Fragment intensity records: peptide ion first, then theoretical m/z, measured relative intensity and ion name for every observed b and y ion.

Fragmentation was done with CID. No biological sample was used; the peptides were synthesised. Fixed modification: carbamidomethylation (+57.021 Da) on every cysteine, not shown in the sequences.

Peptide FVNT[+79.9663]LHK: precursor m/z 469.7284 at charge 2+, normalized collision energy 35
  147.113/10% y1
  247.144/66% b2
  284.172/12% y2
  289.639/2% y4++
  346.660/6% y5++
  361.187/15% b3
  396.194/19% y6++
  397.256/15% y3
  542.201/2% b4
  578.270/8% y4
  655.285/3% b5
  692.313/100% y5
  791.381/7% y6
  792.344/21% b6

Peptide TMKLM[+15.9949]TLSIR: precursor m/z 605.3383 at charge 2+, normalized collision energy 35
  175.119/5% y1
  233.095/5% b2
  288.203/5% y2
  361.190/7% b3
  375.235/15% y3
  425.247/5% y7++
  461.740/5% b8++
  474.274/32% b4
  488.319/12% y4
  489.294/100% y8++
  518.282/5% b9++
  554.815/15% y9++
  589.367/24% y5
  621.310/5% b5
  722.358/5% b6
  736.402/44% y6
  835.442/7% b7
  849.486/73% y7
  922.474/2% b8
  977.581/22% y8
  1035.558/10% b9

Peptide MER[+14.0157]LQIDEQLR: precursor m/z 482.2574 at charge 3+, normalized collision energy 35
  175.119/5% y1
  261.090/8% b2
  272.649/2% b4++
  273.156/2% y4++
  288.203/7% y2
  330.669/9% y5++
  336.679/34% b5++
  387.211/15% y6++
  393.221/27% b6++
  416.262/14% y3
  431.207/6% b3
  450.734/42% b7++
  507.783/2% y8++
  515.255/6% b8++
  544.291/5% b4
  545.304/32% y4
  579.285/5% b9++
  592.841/44% y9++
  635.827/4% b10++
  657.362/100% y10++
  660.331/70% y5
  672.350/33% b5
  773.415/21% y6
  785.434/6% b6
  901.474/1% y7

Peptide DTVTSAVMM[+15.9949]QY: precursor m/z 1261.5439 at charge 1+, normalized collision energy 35
  417.198/2% b4
  457.175/13% y3
  504.230/1% b5
  575.267/9% b6
  588.216/46% y4
  674.336/36% b7
  687.284/30% y5
  758.321/19% y6
  805.376/35% b8
  845.353/26% y7
  946.401/43% y8
  952.411/59% b9
  1045.469/12% y9
  1080.470/100% b10

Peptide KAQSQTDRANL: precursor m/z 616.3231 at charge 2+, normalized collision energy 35
  200.139/9% b2
  317.182/3% y3
  322.672/1% b6++
  328.198/7% b3
  345.182/4% y6++
  380.185/2% b7++
  415.230/3% b4
  458.236/7% b8++
  473.283/46% y4
  493.754/19% b9++
  516.757/7% y9++
  543.289/22% b5
  550.776/100% b10++
  552.276/4% y10++
  588.310/17% y5
  644.336/3% b6
  689.358/12% y6
  759.363/28% b7
  817.416/14% y7
  904.448/38% y8
  915.464/11% b8
  986.501/7% b9
  1032.507/33% y9
  1103.544/50% y10

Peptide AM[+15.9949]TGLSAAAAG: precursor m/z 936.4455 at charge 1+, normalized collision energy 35
  447.220/1% y6
  490.233/2% b5
  577.265/2% b6
  648.302/8% b7
  718.373/6% y9
  719.339/21% b8
  790.376/45% b9
  861.413/100% b10

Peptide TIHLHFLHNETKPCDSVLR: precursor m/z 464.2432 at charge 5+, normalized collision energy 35
  215.139/17% b2
  288.203/33% y2
  301.674/17% b5++
  387.271/17% y3
  414.884/33% b10+++
  423.711/17% y7++
  440.219/17% y11+++
  448.567/17% b11+++
  474.303/17% y4
  485.905/17% y12+++
  500.280/17% b8++
  538.282/67% y9++
  557.301/8% b9++
  572.623/100% y14+++
  602.341/17% b5
  618.309/50% y15+++
  644.312/17% b16+++
  656.004/33% y16+++
  659.825/17% y11++
  728.354/8% y12++
  846.414/17% y7

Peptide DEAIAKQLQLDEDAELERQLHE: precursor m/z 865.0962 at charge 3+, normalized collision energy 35
  245.077/5% b2
  285.119/12% y2
  316.114/20% b3
  341.685/8% y5++
  398.203/3% y3
  429.198/8% b4
  462.749/5% y7++
  499.269/1% b9++
  500.235/8% b5
  526.262/3% y4
  527.270/2% y8++
  555.811/1% b10++
  562.788/25% y9++
  613.325/2% b11++
  620.302/6% y10++
  628.330/4% b6
  677.846/4% b12++
  682.363/19% y5
  684.823/22% y11++
  735.360/5% b13++
  742.337/12% y12++
  756.389/9% b7
  770.878/5% b14++
  798.879/11% y13++
  811.406/16% y6
  835.399/3% b15++
  869.473/4% b8
  891.941/2% b16++
  919.450/26% y15++
  924.490/15% y7
  956.463/4% b17++
  983.479/33% y16++
  997.531/16% b9
  1034.513/14% b18++
  1047.527/57% y17++
  1053.532/9% y8
  1083.045/100% y18++
  1098.543/24% b19++
  1110.615/6% b10
  1124.569/11% y9
  1139.587/7% y19++
  1155.085/89% b20++
  1175.106/10% y20++
  1223.614/3% b21++
  1225.642/12% b11
  1239.596/4% y10
  1354.685/4% b12
  1368.639/5% y11
  1469.712/6% b13
  1483.666/4% y12
  1596.750/1% y13
  1669.792/2% b15

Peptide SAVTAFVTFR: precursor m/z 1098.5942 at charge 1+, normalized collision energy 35
  322.187/14% y2
  359.193/26% b4
  423.235/21% y3
  430.230/39% b5
  522.303/33% y4
  577.298/100% b6
  669.372/30% y5
  676.366/32% b7
  740.409/88% y6
  777.414/18% b8
  841.457/33% y7
  924.483/4% b9
  940.525/18% y8
  1011.562/16% y9

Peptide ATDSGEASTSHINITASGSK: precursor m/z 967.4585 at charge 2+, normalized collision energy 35
  291.166/4% y3
  378.198/17% y4
  432.173/4% b5
  449.235/13% y5
  514.280/3% y10++
  522.715/2% b11++
  550.283/33% y6
  557.796/2% y11++
  561.215/10% b6
  579.257/4% b12++
  608.320/1% y12++
  632.252/11% b7
  651.836/7% y13++
  663.367/14% y7
  687.355/15% y14++
  719.284/9% b8
  751.876/3% y15++
  777.410/57% y8
  778.863/8% b16++
  780.387/17% y16++
  820.332/6% b9
  822.379/5% b17++
  823.903/100% y17++
  850.890/1% b18++
  881.416/38% y18++
  890.494/27% y9
  894.406/6% b19++
  907.364/8% b10
  931.940/12% y19++
  1027.553/45% y10
  1044.423/19% b11
  1114.585/55% y11
  1157.507/42% b12
  1215.633/44% y12
  1271.550/19% b13
  1302.665/67% y13
  1373.702/44% y14
  1384.634/56% b14
  1485.682/8% b15
  1502.745/3% y15
  1556.719/11% b16
  1559.766/7% y16
  1643.751/7% b17
  1646.798/1% y17
  1700.772/10% b18
  1787.804/5% b19

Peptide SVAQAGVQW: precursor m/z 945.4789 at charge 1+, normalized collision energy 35
  333.156/5% y2
  386.203/4% b4
  457.241/12% b5
  489.246/5% y4
  514.262/11% b6
  560.283/25% y5
  613.330/100% b7
  688.341/23% y6
  741.389/81% b8
  759.378/41% y7